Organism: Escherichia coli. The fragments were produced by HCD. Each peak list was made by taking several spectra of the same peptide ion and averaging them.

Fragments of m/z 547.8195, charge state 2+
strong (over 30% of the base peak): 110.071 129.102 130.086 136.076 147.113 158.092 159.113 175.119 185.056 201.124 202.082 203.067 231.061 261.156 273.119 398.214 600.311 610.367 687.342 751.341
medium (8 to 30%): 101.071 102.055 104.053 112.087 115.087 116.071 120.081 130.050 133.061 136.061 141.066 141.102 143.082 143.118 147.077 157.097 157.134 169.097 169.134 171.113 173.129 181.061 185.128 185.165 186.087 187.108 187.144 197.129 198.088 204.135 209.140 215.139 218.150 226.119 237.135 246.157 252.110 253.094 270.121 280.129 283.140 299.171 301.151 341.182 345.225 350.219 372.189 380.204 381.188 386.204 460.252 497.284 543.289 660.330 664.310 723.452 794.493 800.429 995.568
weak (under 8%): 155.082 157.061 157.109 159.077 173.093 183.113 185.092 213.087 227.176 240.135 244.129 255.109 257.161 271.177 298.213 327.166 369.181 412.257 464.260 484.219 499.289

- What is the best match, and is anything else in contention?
  VSNAILVHNK [confident, 99%]

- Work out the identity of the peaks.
  m/z 110.071: imm. H
m/z 129.102: y(1)-H2O
m/z 130.086: y(1)-NH3
m/z 147.113: y(1)
m/z 159.113: a(2)
m/z 169.097: b(2)-H2O
m/z 187.108: b(2)
m/z 244.129: y(2)-NH3
m/z 255.109: int SNA-H2O
m/z 261.156: y(2)
m/z 273.119: int SNA
m/z 283.140: b(3)-H2O
m/z 298.213: int AIL
m/z 299.171: int NAI
m/z 301.151: b(3)
m/z 350.219: int LVH
m/z 372.189: b(4)
m/z 380.204: y(3)-H2O
m/z 381.188: y(3)-NH3
m/z 386.204: int SNAI
m/z 398.214: y(3)
m/z 412.257: int NAIL
m/z 464.260: int LVHN
m/z 497.284: y(4)
m/z 610.367: y(5)
m/z 723.452: y(6)
m/z 794.493: y(7)
m/z 995.568: y(9)